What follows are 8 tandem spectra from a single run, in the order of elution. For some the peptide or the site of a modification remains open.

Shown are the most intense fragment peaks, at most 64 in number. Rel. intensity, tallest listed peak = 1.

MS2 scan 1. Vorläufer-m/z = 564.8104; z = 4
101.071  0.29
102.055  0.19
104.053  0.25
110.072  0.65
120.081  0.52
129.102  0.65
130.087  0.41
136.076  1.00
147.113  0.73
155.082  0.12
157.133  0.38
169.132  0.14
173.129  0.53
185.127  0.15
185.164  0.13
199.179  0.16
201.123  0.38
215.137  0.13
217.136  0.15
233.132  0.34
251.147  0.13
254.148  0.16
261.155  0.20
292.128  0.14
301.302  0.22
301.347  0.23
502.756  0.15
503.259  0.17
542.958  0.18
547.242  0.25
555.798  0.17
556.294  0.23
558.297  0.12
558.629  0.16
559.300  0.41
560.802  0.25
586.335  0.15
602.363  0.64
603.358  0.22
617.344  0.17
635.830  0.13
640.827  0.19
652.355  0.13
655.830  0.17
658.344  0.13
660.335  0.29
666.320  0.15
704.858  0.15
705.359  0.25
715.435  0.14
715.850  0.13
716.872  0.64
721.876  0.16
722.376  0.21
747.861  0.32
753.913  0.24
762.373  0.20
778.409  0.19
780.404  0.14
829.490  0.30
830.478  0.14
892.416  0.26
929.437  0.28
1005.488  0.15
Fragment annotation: a_1+ (101.071); imm(E) (102.055); y_1-H2O+ (129.102); y_1-NH3+ (130.087); imm(Y) (136.076); y_1+ (147.113); b_9-H2O++ (502.756); b_9-NH3++ (503.259); b_10-H2O++ (559.300); y_9++ (560.802); y_5+ (602.363); y_10++ (617.344); b_11-H2O++ (640.827); y_16+++ (652.355); b_6-NH3+ (666.320); b_12-H2O++ (704.858); b_12-NH3++ (705.359); y_6+ (715.435); PREPEL internal (722.376); b_13-NH3++ (762.373); y_13-NH3++ (778.409); b_7+ (780.404); y_7+ (829.490); b_8-NH3+ (892.416); b_9-NH3+ (1005.488)
Candidate peptides:
1. QATPREPELLYQNIAERVK via the M+1 peak | probable, 90%
Formula: C99H163N29O31; Calculated mass: 2254.2070 Da; Cleavages seen: 8 of 18; From protein: SLIT and NTRK-like protein 2 (Slitrk2, Q810C0); Order not shown by the fragments: Q1-T3, P4-P7, E8-L9, Y11-Q12, A15-V18

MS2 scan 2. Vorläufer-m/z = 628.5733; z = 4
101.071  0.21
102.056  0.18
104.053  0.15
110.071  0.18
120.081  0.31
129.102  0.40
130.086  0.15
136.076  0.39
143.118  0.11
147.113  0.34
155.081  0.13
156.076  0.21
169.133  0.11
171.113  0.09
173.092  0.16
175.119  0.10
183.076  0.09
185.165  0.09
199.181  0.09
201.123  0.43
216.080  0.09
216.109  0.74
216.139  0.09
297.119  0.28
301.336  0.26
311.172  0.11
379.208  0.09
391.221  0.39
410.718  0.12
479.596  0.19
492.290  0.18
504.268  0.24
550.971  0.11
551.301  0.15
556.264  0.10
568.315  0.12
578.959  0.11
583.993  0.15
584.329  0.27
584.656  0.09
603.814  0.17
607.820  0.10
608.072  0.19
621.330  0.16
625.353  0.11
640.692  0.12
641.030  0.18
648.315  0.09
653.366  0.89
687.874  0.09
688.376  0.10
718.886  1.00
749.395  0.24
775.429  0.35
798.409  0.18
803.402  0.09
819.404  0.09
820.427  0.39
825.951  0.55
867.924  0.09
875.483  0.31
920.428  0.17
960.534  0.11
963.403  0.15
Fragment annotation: a_1+ (102.056); imm(M) (104.053); imm(Y) (136.076); GI-CO internal (143.118); GI internal (171.113); a_2+ (173.092); y_1+ (175.119); b_2-H2O+ (183.076); VT internal (201.123); b_3-H2O+ (297.119); y_9+++ (379.208); y_6++ (391.221); y_12+++ (479.596); y_8++ (504.268); y_14+++ (550.971); y_14+++ iso1 (551.301); y_9++ (568.315); y_15+++ (583.993); y_15+++ iso1 (584.329); y_17+++ (640.692); y_17+++ iso1 (641.030); y_11++ (653.366); y_12++ (718.886); y_13++ (775.429); y_14++ (825.951); y_15++ (875.483); y_17++ (960.534)
Candidate peptides:
1. EANM[+15.9949]EGIVTIMGLKPETRYSVR via the M+1 peak | probable, 90%
Formula: C107H180N30O35S2; Calculated mass: 2509.2669 Da; Cleavages seen: 10 of 21; From protein: Neural cell adhesion molecule 1 (Ncam1, P13595); Order not shown by the fragments: E1-E5, G6-I7, G12-L13, P15-E16, T17-V21

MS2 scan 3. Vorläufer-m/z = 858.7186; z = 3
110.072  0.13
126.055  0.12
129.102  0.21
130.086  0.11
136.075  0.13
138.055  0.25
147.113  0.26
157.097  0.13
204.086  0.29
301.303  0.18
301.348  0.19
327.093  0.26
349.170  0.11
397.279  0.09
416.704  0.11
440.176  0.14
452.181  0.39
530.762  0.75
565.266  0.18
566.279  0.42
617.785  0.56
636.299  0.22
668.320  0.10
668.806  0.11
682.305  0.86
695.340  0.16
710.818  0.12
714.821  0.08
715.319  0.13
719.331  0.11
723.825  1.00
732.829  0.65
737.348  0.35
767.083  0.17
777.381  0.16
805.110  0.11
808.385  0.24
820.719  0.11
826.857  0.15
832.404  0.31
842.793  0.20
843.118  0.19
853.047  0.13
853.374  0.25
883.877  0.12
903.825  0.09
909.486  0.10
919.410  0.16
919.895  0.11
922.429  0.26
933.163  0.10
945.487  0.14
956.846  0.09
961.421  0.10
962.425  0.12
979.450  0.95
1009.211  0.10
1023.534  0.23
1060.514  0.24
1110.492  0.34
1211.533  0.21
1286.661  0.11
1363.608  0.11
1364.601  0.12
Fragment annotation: imm(H) (110.072); y_1-H2O+ (129.102); y_1-NH3+ (130.086); y_1+ (147.113); b_3+ (327.093); y_3+ (349.170); b_7++ (416.704); b_4+ (440.176); y_4+ (452.181); b_9++ (530.762); y_5+ (565.266); b_10++ (566.279); b_11++ (617.785); y_6+ (636.299); b_12++ (682.305); b_6+ (695.340); y_7-H2O+ (719.331); b_13-H2O++ (723.825); b_13++ (732.829); y_7+ (737.348); y_8+ (808.385); b_15++ (826.857); b_7+ (832.404); parent-NH3+++ (853.047); parent-NH3+++ iso1 (853.374); b_16++ (883.877); b_17++ (919.410); y_9+ (922.429); b_8+ (945.487); y_10-NH3+ (962.425); y_10+ (979.450); b_9+ (1060.514); y_11+ (1110.492); y_12+ (1211.533); b_12+ (1363.608); b_12+ iso1 (1364.601)
Candidate peptides:
1. DN[-17.0265]NLVRHLDACETMGNATAICSDK | unlikely, 35%
2. DNN[-17.0265]LVRHLDACETMGNATAICSDK | unlikely, 35%

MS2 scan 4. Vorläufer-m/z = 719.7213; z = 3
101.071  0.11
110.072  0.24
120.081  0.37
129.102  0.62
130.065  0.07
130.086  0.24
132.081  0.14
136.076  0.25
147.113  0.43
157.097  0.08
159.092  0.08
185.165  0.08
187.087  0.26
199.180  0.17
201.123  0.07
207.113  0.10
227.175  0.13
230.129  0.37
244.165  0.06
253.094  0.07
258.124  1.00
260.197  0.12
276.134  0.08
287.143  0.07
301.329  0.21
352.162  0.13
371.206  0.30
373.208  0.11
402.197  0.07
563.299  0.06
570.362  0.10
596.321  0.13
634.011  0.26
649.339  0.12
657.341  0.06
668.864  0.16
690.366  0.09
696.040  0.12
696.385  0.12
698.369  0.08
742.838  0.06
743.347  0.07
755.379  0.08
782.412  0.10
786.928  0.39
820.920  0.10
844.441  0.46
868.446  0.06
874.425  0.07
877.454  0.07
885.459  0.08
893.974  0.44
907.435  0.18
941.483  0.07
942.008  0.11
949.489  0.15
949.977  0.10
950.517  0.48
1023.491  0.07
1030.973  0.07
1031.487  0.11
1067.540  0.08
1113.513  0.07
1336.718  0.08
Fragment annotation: imm(H) (110.072); y_1-H2O+ (129.102); y_1-NH3+ (130.086); imm(Y) (136.076); y_1+ (147.113); imm(W) (159.092); a_2+ (230.129); DH internal (253.094); b_2+ (258.124); y_2+ (260.197); VDH internal (352.162); b_3+ (371.206); y_16+++ (596.321); y_17+++ (634.011); y_12++ (668.864); y_18+++ (696.040); y_14++ (786.928); y_15++ (844.441); y_16-NH3++ (885.459); y_16++ (893.974); y_17-NH3++ (942.008); b_17++ (949.489); y_17++ (950.517); y_12+ (1336.718)
Candidate peptides:
1. AWLVDHVYAIREAATSNLK | probable, 90%
Formula: C98H153N27O28; Calculated mass: 2156.1378 Da; Cleavages seen: 8 of 18; From protein: Serine/threonine-protein phosphatase 2A 65 kDa regulatory subunit A alpha isoform (Ppp2r1a, Q76MZ3); Order not shown by the fragments: H6-V7, Y8-N17

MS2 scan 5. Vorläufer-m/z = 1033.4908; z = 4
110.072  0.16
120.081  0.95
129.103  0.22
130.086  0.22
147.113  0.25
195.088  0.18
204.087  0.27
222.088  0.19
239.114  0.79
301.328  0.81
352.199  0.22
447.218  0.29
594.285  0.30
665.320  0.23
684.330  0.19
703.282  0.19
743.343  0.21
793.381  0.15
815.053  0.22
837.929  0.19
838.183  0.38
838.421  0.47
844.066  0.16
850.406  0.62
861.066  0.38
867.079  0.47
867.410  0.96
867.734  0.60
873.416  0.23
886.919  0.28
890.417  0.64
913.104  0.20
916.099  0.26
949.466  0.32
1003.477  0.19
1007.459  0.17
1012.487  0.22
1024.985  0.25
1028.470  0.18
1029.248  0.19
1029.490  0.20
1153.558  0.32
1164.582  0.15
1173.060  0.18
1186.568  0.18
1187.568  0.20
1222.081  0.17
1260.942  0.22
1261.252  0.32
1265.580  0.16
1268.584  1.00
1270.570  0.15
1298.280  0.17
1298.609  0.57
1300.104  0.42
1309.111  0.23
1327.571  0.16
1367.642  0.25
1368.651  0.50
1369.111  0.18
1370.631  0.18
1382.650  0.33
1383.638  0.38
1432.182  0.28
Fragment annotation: imm(H) (110.072); imm(F) (120.081); y_1-H2O+ (129.103); y_1-NH3+ (130.086); y_1+ (147.113); b_2+ (239.114); b_3+ (352.199); y_4+ (447.218); y_5+ (594.285); y_6+ (665.320); y_13++ (684.330); b_14++ (743.343); b_23+++ (815.053); b_24+++ (844.066); y_8+ (850.406); y_9+ (949.466); b_19++ (1007.459); b_8+ (1012.487); parent-NH3++++ (1029.248); y_11+ (1153.558); y_22++ (1173.060); b_22++ (1186.568); b_23++ (1222.081); b_24++ (1265.580); y_12+ (1268.584); b_12+ (1270.570); y_37+++ (1298.280); y_37+++ iso1 (1298.609); b_25-H2O++ (1300.104); b_25++ (1309.111); y_13+ (1367.642); b_26++ (1382.650); b_27++ (1432.182)
Candidate peptides:
1. THLENNRFGGSGSQVDSARMNLASSFVN[+0.9840]GFVNAAFGQDK | probable, 90%
Formula: C176H268N54O60S; Calculated mass: 4129.9301 Da; Cleavages seen: 20 of 38; From protein: 26S proteasome non-ATPase regulatory subunit 2 (Psmd2, Q8VDM4); Order not shown by the fragments: T1-H2, E4-F8, G9-G12, S13-Q14, V15-S17, A18-R19, M20-L22, G29-F30, N32-A33, G36-D38

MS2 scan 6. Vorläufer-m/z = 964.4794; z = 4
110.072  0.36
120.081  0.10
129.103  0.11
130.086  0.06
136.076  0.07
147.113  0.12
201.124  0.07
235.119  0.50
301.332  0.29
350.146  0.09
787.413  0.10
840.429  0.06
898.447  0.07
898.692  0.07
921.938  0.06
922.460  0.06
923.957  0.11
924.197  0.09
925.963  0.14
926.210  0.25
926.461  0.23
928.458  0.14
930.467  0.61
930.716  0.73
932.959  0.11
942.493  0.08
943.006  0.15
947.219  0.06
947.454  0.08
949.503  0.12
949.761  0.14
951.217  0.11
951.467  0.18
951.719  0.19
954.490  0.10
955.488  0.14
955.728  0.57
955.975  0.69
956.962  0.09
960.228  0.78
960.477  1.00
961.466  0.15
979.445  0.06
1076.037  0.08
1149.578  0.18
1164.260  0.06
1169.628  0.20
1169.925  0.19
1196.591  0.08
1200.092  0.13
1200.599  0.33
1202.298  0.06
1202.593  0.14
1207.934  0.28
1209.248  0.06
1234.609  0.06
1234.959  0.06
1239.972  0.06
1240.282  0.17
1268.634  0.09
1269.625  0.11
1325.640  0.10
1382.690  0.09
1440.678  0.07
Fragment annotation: imm(H) (110.072); imm(F) (120.081); y_1-H2O+ (129.103); y_1-NH3+ (130.086); y_1+ (147.113); b_2+ (235.119); b_3+ (350.146); y_9-NH3+ (930.467); y_16++ (954.490); parent-NH3++++ (960.228); parent-NH3++++ iso1 (960.477); b_9+ (979.445); y_18++ (1076.037); y_19++ (1149.578); y_20++ (1200.092); y_20++ iso1 (1200.599); y_32+++ (1239.972); y_21++ (1268.634); y_22++ (1325.640)
Candidate peptides:
1. HPN[+0.9840]GTQETILLNHTFNETQIEWFRAGSALNRMK | probable, 85%
Formula: C169H260N50O52S; Calculated mass: 3853.8958 Da; Cleavages seen: 11 of 32; From protein: Aconitate hydratase, mitochondrial (Aco2, Q99KI0); Order not shown by the fragments: G4-I9, N16-E17, T18-M32

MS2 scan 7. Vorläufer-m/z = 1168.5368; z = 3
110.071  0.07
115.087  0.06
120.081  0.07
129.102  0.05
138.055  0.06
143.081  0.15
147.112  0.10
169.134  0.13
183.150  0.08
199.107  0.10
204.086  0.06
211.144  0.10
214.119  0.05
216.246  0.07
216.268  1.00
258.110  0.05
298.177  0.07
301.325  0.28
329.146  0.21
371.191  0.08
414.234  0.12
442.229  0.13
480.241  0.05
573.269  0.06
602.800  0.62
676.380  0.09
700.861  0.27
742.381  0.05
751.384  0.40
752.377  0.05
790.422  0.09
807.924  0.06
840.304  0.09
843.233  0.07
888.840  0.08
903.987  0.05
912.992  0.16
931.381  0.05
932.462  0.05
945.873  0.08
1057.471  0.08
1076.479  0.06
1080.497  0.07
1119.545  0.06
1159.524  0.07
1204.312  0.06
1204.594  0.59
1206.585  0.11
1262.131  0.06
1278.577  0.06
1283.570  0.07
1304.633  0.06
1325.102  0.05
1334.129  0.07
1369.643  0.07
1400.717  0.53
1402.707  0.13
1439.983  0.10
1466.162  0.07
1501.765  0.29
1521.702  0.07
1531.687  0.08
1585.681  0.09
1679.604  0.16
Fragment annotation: imm(H) (110.071); a_2+ (115.087); imm(F) (120.081); y_1-H2O+ (129.102); b_2+ (143.081); y_1+ (147.112); PL-CO internal (183.150); TP internal (199.107); PL internal (211.144); b_3+ (214.119); AAD internal (258.110); TPV internal (298.177); b_4+ (329.146); AADL internal (371.191); a_5+ (414.234); b_5+ (442.229); b_6+ (573.269); y_10++ (602.800); y_5+ (676.380); y_12++ (700.861); y_13-H2O++ (742.381); y_13++ (751.384); y_6+ (790.422); y_14++ (807.924); b_16++ (840.304); b_17++ (888.840); y_16-H2O++ (903.987); y_16++ (912.992); y_10+ (1204.594); y_12+ (1400.717); y_26++ (1466.162); y_13+ (1501.765); y_27++ (1531.687); b_16+ (1679.604)
Candidate peptides:
1. AAADLMT[-18.0106]YCDAH[+15.9949]ACEDPLITPVPTSENPFREK | unlikely, 30%

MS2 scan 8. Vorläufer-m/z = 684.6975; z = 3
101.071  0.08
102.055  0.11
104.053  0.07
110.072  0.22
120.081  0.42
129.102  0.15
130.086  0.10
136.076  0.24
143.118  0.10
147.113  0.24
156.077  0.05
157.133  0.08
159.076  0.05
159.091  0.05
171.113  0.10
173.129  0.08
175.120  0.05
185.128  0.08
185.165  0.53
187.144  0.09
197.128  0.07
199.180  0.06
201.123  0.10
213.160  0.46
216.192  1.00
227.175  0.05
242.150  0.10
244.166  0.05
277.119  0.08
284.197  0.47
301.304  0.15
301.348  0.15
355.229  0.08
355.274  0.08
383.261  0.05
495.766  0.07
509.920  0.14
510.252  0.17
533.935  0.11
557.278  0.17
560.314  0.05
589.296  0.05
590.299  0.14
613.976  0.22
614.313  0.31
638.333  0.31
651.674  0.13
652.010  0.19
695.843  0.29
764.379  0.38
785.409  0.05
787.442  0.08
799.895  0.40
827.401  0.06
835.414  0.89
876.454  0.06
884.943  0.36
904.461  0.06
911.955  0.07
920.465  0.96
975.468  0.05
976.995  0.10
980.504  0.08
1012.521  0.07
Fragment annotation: imm(E) (102.055); imm(H) (110.072); imm(Y) (136.076); AV-CO internal (143.118); LA-CO internal (157.133); AV internal (171.113); y_1+ (175.120); LA internal (185.128); a_2+ (185.165); b_2+ (213.160); AVA internal (242.150); b_3+ (284.197); b_4+ (383.261); y_7++ (495.766); y_15+++ (590.299); y_16+++ (613.976); y_16+++ iso1 (614.313); y_10++ (638.333); y_17+++ (651.674); y_17+++ iso1 (652.010); y_11++ (695.843); y_12++ (764.379); y_13++ (799.895); y_14++ (835.414); y_15++ (884.943); y_16-NH3++ (911.955); y_16++ (920.465); y_17++ (976.995)
Candidate peptides:
1. VLAVAAHDVGEYVRHYPR | confident, 99%
Formula: C93H142N28O25; Calculated mass: 2051.0701 Da; Cleavages seen: 10 of 17; From protein: V-type proton ATPase subunit H (Atp6v1h, Q8BVE3); Order not shown by the fragments: V9-E11, Y12-P17

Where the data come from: The sample was obtained from Mus musculus. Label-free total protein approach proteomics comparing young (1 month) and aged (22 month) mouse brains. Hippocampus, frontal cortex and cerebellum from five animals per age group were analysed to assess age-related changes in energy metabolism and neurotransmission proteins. Experimental condition: strain: C57BL/10J; extract: SDS lysate, MED FASP LysC and trypsin digest. Proteolysis was carried out with trypsin. Data were collected with HCD fragmentation on Q Exactive HF.